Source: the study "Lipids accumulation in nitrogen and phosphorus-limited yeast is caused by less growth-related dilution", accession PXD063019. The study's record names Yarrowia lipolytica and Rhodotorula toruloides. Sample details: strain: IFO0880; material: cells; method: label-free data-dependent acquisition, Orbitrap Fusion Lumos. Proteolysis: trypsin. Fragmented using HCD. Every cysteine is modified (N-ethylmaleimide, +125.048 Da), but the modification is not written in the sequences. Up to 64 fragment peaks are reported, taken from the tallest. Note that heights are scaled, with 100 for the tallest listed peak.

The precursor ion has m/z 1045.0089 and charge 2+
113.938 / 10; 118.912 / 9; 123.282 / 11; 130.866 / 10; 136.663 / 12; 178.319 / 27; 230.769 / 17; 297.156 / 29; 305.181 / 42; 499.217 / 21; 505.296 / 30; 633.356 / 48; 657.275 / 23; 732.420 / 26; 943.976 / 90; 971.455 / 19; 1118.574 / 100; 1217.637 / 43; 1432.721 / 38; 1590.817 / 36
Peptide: DSPAQGTSQVSNNAVQTVASK 90%
Modifications: none; Elemental formula: C84H141N27O35; Precursor mass error: -2.4 ppm; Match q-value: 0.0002; Protein match: Eukaryotic translation initiation factor 2 subunit gamma (FGENESH: predicted gene_11.65, A0A061B552); Protein's organism: Rhodotorula toruloides
Peak labels:
113.938 / 10 "unknown"; 118.912 / 9 "unknown"; 123.282 / 11 "unknown"; 130.866 / 10 "unknown"; 136.663 / 12 "unknown"; 178.319 / 27 "unknown"; 230.769 / 17 "unknown"; 297.156 / 29 "int. PAQ"; 305.181 / 42 "y3"; 499.217 / 21 "b5"; 505.296 / 30 "y5"; 633.356 / 48 "y6"; 657.275 / 23 "b7"; 732.420 / 26 "y7"; 943.976 / 90 "y19(2+)"; 971.455 / 19 "b10"; 1118.574 / 100 "y11"; 1217.637 / 43 "y12"; 1432.721 / 38 "y14"; 1590.817 / 36 "y16"